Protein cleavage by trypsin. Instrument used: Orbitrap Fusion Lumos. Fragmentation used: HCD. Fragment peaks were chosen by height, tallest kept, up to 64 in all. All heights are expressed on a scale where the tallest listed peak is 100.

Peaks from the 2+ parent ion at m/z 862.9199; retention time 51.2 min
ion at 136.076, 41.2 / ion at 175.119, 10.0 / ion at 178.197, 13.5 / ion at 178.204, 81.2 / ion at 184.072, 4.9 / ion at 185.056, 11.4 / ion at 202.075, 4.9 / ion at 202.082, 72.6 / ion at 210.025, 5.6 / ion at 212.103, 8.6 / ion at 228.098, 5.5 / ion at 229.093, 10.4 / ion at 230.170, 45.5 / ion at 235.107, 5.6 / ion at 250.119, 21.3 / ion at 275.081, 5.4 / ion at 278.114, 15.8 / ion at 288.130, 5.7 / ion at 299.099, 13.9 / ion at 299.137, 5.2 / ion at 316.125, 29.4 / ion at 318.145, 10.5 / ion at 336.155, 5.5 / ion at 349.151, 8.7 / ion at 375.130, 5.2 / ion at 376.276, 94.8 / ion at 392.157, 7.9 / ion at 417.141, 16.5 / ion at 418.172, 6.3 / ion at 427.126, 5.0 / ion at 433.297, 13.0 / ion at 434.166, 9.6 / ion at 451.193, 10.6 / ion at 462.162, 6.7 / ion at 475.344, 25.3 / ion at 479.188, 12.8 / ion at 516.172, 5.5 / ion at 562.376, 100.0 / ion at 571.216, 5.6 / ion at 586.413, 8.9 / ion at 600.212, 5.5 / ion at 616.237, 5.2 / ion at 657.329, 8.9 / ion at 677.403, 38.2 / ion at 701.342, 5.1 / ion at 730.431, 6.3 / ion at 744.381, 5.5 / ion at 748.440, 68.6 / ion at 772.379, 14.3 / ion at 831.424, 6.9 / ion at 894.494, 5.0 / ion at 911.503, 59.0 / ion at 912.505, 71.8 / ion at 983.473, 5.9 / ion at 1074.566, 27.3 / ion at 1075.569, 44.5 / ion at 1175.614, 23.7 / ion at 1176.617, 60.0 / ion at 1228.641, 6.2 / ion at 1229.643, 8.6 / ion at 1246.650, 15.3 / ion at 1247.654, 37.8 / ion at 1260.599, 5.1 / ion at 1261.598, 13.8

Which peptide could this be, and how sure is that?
{"SNNYATYYADSVK(tmt)": 0.99}

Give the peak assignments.
136.076  Imm-Y
184.072  b2-H2O
185.056  b2-NH3
202.082  b2
229.093  int. NN
230.170  whole tag
235.107  int. YA
250.119  int. NY-CO
278.114  int. NY
288.130  a3
299.099  b3-NH3
316.125  b3
318.145  int. YAT-H2O
336.155  int. YAT
349.151  int. NYA
376.276  y1
392.157  int. NNY
451.193  a4
462.162  b4-NH3
475.344  y2
479.188  b4
562.376  y3
677.403  y4
730.431  y5-H2O
748.440  y5
911.503  y6
1074.566  y7
1175.614  y8
1228.641  y9-H2O
1229.643  y9-H2O isotope
1246.650  y9